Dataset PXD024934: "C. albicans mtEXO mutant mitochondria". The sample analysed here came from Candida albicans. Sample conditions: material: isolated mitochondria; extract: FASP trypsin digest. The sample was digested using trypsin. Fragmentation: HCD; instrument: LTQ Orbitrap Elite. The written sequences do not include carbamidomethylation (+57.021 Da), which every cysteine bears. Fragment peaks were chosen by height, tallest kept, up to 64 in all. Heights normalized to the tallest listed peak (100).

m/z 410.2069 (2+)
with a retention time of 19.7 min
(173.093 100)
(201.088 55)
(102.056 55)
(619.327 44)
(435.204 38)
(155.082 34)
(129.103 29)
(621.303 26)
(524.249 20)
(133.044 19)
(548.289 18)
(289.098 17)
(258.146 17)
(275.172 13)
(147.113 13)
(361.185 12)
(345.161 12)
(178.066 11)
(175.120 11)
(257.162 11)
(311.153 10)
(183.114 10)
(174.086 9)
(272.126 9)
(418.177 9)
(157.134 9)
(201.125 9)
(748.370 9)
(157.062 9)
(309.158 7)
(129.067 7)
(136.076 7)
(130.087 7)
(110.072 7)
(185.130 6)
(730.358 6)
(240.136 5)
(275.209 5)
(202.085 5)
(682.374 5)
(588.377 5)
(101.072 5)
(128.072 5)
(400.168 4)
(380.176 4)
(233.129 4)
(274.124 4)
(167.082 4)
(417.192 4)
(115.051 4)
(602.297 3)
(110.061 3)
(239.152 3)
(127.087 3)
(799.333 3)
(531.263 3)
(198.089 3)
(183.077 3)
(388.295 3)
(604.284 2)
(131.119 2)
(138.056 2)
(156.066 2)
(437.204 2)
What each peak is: 147.113 (y1 +K), 275.172 (y2 +Q), 435.204 (y3 +C), 548.289 (y4 +L), 619.327 (y5 +A), 748.370 (y6 +E), 201.088 (b2 +AE), 272.126 (b3 +A), 129.103 (y1-H2O), 130.087 (y1-NH3), 257.162 (y2-H2O), 258.146 (y2-NH3), 417.192 (y3-H2O), 418.177 (y3-NH3), 531.263 (y4-NH3), 602.297 (y5-NH3), 730.358 (y6-H2O), 183.077 (b2-H2O), 173.093 (a2), 157.134 (internal AL-CO), 185.130 (internal AL), 274.124 (internal LC), 289.098 (internal CQ), 345.161 (internal ALC), 101.072 (Q immonium), 102.056 (E immonium), 133.044 (C(cam) immonium)
Top hit: AEALCQK, very strong, 99%
PTMs: only the fixed ones
Formula: C33H58N10O12S
Theoretical neutral mass: 818.3956 Da
Explained intensity: 66%
Neutral mass: 818.399 Da
Stretches of unproven order: none